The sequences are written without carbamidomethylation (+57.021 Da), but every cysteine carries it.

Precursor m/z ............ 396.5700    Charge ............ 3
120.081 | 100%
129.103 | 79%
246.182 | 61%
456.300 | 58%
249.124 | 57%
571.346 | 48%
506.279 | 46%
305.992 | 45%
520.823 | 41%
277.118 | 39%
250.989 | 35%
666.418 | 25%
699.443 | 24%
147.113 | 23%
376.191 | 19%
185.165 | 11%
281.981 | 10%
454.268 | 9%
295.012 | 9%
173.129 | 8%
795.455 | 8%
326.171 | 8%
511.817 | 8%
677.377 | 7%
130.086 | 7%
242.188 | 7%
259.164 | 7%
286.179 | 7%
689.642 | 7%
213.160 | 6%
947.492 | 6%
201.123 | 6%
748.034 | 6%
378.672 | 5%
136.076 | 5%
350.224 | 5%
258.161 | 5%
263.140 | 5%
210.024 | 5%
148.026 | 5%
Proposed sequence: FQ[Deamidated]VLKPLDVK 90%
Calculated monoisotopic mass: 1186.6962 Da; Bond coverage: 7 of 9; Protein match: Trafficking protein particle complex subunit 13 (TRAPPC13, A5PLN9); Location: 166-175; Species: Homo sapiens; Observed mass: 1186.688 Da
Ion assignments:
mz,ion
147.11,y1+
246.18,y2+
571.35,y5+
286.18,y5++
699.44,y6+
350.22,y6++
456.30,y8++
520.82,y9++
277.12,b2+
376.19,b3+
129.10,y1-H2O+
130.09,y1-NH3+
511.82,y9-H2O++
249.12,a2+
185.17,int VL-CO
213.16,int VL
242.19,int LK
326.17,int PLD
454.27,int KPLD
120.08,immonium F

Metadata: Taxonomy: Homo sapiens. The proteins were cleaved with trypsin. Fragmentation technique: HCD.